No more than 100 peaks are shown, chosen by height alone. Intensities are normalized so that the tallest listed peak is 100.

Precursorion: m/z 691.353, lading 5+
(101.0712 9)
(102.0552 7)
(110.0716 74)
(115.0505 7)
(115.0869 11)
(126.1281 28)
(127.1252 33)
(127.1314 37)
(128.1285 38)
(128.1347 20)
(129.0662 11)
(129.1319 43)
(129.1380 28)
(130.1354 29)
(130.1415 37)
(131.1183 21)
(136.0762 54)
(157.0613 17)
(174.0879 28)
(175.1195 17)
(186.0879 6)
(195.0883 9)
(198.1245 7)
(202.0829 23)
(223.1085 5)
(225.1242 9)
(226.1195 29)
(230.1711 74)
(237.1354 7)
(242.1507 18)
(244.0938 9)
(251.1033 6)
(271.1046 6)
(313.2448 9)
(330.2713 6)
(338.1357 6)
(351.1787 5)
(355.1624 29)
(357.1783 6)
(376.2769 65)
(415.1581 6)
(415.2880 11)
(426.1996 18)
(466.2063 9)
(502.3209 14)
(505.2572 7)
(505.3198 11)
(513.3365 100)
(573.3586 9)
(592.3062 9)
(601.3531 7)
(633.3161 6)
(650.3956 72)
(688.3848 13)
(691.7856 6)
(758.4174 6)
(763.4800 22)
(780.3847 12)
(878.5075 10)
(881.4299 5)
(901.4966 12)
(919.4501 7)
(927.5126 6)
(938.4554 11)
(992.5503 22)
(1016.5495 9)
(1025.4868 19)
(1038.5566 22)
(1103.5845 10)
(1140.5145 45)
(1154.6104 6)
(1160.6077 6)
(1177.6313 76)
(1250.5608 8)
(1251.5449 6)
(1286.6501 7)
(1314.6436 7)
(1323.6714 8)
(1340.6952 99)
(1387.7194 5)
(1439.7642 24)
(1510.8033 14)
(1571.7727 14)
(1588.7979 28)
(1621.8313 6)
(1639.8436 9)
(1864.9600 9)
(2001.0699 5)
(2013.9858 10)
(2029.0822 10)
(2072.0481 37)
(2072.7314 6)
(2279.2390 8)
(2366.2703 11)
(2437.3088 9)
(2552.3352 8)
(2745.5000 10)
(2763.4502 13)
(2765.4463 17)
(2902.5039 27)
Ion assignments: 376.28 y1 +K[TMT6plex], 513.34 y2 +H, 650.40 y3 +H, 763.48 y4 +I, 878.51 y5 +D, 992.55 y6 +N, 1177.63 y8 +GQ, 1340.70 y9 +Y, 1439.76 y10 +V, 1510.80 y11 +A, 1639.84 y12 +E, 1864.96 y14 +PQ, 2279.24 y16 +GK[TMT6plex], 2366.27 y17 +S, 2437.31 y18 +A, 2552.34 y19 +D, 2765.45 y22 +GGV, 2902.50 y23 +H, 202.08 b2 +NS, 1588.80 b14, 2013.99 b18, 1103.58 y7-NH3, 1160.61 y8-NH3, 1323.67 y9-NH3, 1621.83 y12-H2O, 271.10 b3-H2O, 1571.77 b14-NH3, 174.09 a2, 115.05 internal-GG, 186.09 internal-GQ, 195.09 internal-HG, 198.12 internal-PQ-CO, 223.11 internal-SY-CO, 226.12 internal-PQ, 237.14 internal-VH, 251.10 internal-SY, 338.14 internal-SSY, 351.18 internal-VHGG, 355.16 internal-PQE, 415.16 internal-GQND, 415.29 internal-GK[TMT6plex], 426.20 internal-PQEA, 502.32 internal-SGK[TMT6plex], 573.36 internal-ASGK[TMT6plex], 101.07 immonium Q, 102.06 immonium E, 110.07 immonium H, 136.08 immonium Y, 230.17 tag ion, 126.13 tag reporter, 127.13 tag reporter, 127.13 tag reporter, 128.13 tag reporter, 128.13 tag reporter, 129.13 tag reporter, 129.14 tag reporter, 130.14 tag reporter, 130.14 tag reporter
Leading candidate: NSSYVHGGVDASGK[TMT6plex]PQEAVYGQNDIHHK[TMT6plex]
Match probability: 99%
PTMs: a TMT 6/10/11-plex tag on K14 and a TMT 6/10/11-plex tag on K28 | Bond coverage: 19 of 27 | Protein match: Ras GTPase-activating protein-binding protein 2 (G3BP2, Q9UN86) | Neutral mass: 3451.729 Da | Order not fixed by the main ion series: N1-S2, S3-V5, G7-V9, G13-K14, P15-Q16, G21-Q22

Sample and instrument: Source species: Homo sapiens. Sample details: strain: iPSC line with NKX2-1 GFP and SFTPC tdTomato reporters; material: iPSC-derived alveolar epithelial type 2 cells; genotype: doxycycline-inducible KRAS G12D in AAVS1; extract: whole proteome; tmt mix: doxycycline vs vehicle. Digestion was done with trypsin. Spectra from Q Exactive HF-X. Peaks come from MaxQuant's processed lists, in which most multiply charged fragments are given as 1+.